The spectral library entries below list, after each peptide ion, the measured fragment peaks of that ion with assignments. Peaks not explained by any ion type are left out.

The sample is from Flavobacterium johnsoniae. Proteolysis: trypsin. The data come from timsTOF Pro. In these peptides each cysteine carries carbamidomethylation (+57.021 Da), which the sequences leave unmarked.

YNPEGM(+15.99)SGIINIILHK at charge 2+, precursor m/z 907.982
278.11 2 b2
284.17 2 y2
375.17 1 b3
397.26 4 y3
405.18 1 int. M(+15.99)SGI
510.33 6 y4
561.23 2 b5
795.30 1 b7
817.93 2 y15-NH3²⁺
826.45 2 y15²⁺
833.53 2 y7-NH3
898.97 3 p-H2O²⁺
1107.68 3 y10
1519.84 9 y14-H2O
1537.84 52 y14
1814.95 100 p
Reliability: very high, 99%

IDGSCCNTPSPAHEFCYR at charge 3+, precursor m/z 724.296
456.19 2 y6²⁺
498.21 2 y3
533.20 2 b5
673.80 1 y11-H2O²⁺
686.60 3 y17³⁺
774.33 2 y5
899.85 3 y14²⁺
911.38 2 y6
962.87 1 y16-H2O²⁺
1263.57 12 y10
1364.61 5 y11
1478.67 6 y12
1638.69 6 y13
1885.76 4 y15
1942.77 29 y16
2039.79 2 y17-H2O
2057.79 34 y17
2170.88 100 p
Reliability: very high, 99%